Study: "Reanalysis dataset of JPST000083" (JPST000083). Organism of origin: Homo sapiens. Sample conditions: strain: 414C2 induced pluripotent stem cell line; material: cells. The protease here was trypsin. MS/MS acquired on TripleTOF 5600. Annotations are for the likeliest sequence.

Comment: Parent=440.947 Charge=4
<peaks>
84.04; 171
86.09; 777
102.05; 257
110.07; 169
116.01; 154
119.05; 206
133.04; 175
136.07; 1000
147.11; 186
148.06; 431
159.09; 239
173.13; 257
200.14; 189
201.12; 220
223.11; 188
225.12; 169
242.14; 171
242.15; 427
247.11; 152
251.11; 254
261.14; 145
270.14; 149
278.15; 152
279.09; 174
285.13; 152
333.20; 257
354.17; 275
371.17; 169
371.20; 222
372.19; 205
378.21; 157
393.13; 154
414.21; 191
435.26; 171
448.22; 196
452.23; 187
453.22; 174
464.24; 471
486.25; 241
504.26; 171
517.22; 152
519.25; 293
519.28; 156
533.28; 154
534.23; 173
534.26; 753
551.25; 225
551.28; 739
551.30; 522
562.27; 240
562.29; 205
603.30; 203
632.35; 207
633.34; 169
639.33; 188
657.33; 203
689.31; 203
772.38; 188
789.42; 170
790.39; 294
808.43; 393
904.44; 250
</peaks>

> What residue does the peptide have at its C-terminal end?
It is lysine (K).

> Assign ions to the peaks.
562.27 -> y4+ | 789.42 -> y6+ | 904.44 -> y7+ | 242.15 -> b2+ | 371.20 -> b3+ | 534.26 -> b4+ | 772.38 -> y6-NH3+ | 225.12 -> b2-NH3+ | 354.17 -> b3-NH3+ | 517.22 -> b4-NH3+ | 86.09 -> imm. L/I | 102.05 -> imm. E | 110.07 -> imm. H | 136.07 -> imm. Y

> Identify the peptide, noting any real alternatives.
IQEYC[Carbamidomethyl]YDNIHFMK
Estimated confidence: almost certain

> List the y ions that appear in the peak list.
y4, y6 and y7.

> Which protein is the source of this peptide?
eIF5-mimic protein 2 (BZW1, Q7L1Q6), residues 345 to 357.